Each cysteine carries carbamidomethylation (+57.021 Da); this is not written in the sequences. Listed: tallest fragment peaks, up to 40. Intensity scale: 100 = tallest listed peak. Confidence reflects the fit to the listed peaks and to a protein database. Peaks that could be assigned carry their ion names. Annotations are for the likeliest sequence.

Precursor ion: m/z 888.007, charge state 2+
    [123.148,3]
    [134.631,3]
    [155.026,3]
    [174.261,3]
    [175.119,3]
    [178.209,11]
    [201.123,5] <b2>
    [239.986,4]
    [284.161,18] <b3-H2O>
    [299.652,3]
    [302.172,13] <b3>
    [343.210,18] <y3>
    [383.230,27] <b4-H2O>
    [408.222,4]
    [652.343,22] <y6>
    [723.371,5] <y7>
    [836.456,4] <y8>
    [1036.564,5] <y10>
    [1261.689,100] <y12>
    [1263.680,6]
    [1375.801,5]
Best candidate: SLTVIPQTVLAPPDARP (firm)
Modifications: none | Backbone bonds with an ion: 8 of 16 | Taxon: Trichoplusia ni

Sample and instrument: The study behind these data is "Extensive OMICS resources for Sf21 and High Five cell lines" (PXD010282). The study's record names Spodoptera frugiperda and Trichoplusia ni. Conditions of this sample: strain: High Five; material: cells; extract: tryptic peptides, high pH reversed-phase prefractionated; method: MaxQuant Andromeda peak list, HCD FTMS. enzyme=trypsin. Multiply charged fragments may be listed at their singly charged m/z, since the data were charge-deconvoluted.